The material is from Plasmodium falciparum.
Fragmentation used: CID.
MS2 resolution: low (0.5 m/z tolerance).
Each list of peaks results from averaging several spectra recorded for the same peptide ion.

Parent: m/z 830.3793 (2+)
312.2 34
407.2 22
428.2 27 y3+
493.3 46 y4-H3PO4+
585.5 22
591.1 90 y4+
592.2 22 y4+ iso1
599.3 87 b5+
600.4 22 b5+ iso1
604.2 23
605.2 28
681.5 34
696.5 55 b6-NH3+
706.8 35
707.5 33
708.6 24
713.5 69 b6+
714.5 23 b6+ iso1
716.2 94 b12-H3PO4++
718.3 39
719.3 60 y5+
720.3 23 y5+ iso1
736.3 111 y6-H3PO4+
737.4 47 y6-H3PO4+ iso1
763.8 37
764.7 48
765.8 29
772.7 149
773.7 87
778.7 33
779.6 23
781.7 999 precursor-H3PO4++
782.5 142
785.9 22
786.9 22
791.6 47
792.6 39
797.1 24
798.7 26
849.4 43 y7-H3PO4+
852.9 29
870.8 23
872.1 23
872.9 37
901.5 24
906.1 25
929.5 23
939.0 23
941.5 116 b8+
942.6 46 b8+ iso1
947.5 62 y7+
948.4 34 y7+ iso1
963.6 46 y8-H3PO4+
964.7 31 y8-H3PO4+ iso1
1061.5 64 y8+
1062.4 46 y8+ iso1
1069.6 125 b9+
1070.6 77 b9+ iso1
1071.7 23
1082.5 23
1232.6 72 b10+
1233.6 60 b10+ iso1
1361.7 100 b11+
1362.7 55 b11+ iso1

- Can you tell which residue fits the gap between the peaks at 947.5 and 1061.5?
  Taking the difference yields 114.0, in agreement with asparagine (N), residue mass 114.0.

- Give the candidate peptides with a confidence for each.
  1) LKDELNLDQYES(ph)I (prob. 0.99)